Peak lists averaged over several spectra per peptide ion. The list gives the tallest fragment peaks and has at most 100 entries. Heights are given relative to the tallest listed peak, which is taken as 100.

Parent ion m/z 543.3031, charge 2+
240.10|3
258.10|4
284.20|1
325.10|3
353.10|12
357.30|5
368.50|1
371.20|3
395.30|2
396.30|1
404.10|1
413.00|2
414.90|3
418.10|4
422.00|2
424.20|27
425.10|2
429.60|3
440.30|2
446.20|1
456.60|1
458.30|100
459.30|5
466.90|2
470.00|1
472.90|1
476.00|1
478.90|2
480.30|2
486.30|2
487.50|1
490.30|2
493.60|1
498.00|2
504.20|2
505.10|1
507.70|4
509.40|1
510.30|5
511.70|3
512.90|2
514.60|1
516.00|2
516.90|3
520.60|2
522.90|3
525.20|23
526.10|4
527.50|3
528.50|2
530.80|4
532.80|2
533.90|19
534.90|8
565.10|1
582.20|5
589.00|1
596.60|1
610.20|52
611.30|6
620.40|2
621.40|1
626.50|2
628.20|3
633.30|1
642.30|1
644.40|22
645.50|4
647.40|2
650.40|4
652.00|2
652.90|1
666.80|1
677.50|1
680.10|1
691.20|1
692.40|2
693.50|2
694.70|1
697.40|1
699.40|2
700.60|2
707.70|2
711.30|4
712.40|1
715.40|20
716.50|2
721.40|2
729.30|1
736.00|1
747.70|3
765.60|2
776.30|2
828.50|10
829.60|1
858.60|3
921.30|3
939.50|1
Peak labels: 240.10 b2-H2O, 258.10 b2, 353.10 b3-H2O, 357.30 y3, 371.20 b3, 424.20 b4-H2O, 425.10 b4-H2O 13C, 458.30 y4, 459.30 y4 13C, 610.20 b5-H2O, 644.40 y5, 645.50 y5 13C, 711.30 b6-H2O, 712.40 b6-H2O 13C, 715.40 y6, 716.50 y6 13C, 828.50 y7, 829.60 y7 13C
Peptide matches:
#1 EQIAWTPIK	99%
Modified residues: none | Theoretical neutral mass: 1084.5917 Da

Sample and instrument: Organism(s): Schizosaccharomyces pombe. Fragmentation | CID. Fragment masses are of low resolution, good to about 0.5 m/z.